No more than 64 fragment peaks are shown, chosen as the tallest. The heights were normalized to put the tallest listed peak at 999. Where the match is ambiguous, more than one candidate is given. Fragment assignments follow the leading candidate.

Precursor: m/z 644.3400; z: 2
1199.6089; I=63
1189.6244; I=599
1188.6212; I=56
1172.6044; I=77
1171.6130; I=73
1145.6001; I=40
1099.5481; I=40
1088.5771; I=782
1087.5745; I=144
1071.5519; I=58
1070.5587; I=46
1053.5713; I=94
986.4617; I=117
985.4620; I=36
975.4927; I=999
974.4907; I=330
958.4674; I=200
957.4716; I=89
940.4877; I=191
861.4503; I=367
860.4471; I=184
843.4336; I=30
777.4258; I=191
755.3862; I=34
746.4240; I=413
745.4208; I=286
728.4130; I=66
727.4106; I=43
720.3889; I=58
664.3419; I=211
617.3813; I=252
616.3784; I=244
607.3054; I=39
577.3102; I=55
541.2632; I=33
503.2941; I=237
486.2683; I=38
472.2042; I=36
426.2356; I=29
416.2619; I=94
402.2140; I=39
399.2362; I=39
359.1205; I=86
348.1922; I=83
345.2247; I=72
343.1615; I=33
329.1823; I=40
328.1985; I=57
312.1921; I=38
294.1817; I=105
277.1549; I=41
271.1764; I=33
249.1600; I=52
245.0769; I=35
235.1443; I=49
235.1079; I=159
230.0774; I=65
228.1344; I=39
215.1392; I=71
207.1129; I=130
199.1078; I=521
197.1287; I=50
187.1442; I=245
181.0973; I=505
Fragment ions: 577.3102 = y5, 664.3419 = y6 +S, 777.4258 = y7 +L, 940.4877 = y8 +Y, 1053.5713 = y9 +L, 235.1079 = b2 +AY, 348.1922 = b3 +L, 402.2140 = y3-NH3, 1199.6089 = y10-NH3, 207.1129 = a2
Leading candidate: AYLYLSGTPFR
How sure: 90%
PTMs: none | Molecular formula: C62H90N14O16 | Explained intensity: 13% | Neutral mass: 1286.665 Da

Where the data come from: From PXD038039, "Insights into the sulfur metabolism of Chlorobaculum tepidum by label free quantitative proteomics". Source species: Chlorobaculum tepidum TLS. Experimental condition: material: whole cell lysate; time: 40 hours post incubation. Cleavage enzyme: trypsin. Ions fragmented via HCD.